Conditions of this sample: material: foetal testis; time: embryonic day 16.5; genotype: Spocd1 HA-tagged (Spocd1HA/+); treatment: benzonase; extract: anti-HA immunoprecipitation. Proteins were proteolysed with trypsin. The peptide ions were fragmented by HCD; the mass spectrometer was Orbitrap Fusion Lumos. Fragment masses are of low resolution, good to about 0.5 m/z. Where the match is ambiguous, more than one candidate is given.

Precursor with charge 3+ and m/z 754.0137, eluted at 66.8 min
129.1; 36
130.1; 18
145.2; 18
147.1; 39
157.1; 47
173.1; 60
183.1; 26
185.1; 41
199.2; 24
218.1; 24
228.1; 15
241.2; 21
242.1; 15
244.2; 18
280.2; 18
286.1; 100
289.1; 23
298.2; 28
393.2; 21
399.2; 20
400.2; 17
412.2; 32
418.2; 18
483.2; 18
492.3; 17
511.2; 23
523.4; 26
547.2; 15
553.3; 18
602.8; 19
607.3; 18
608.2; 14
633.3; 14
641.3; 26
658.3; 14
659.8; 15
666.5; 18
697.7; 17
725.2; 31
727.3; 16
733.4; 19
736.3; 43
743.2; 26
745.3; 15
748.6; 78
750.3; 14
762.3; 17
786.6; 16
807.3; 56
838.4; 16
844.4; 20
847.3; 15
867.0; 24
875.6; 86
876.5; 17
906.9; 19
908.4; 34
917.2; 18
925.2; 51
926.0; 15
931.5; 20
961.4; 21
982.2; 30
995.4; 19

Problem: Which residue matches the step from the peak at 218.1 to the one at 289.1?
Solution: Gap of 71.0 observed, consistent with residue mass 71.0 for alanine (A).

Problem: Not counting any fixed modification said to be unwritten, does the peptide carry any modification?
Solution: Yep: carbamidomethylation on C6.

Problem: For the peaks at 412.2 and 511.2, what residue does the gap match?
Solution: The step is 99.0; valine (V) has residue mass 99.1 and matches it.

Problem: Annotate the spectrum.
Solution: 147.1 = y1 +K, 218.1 = y2 +A, 289.1 = y3 +A, 145.2 = y3^2+, 418.2 = y4 +E, 547.2 = y5 +E, 733.4 = y6 +W, 847.3 = y7 +N, 961.4 = y8 +N, 666.5 = y11^2+ +NKQ, 875.6 = y14^2+ +C[+57.0215]EE, 925.2 = y15^2+ +V, 982.2 = y16^2+ +N, 725.2 = y18^3+ +PL, 185.1 = b2 +SP, 298.2 = b3 +L, 412.2 = b4 +N, 511.2 = b5 +V, 129.1 = y1-H2O, 641.3 = b11-H2O^2+, 157.1 = a2

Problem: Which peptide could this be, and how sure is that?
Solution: SPLNVC[+57.0215]EENKQNNWEEAAK, confident

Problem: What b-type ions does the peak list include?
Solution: b2, b3, b4 and b5.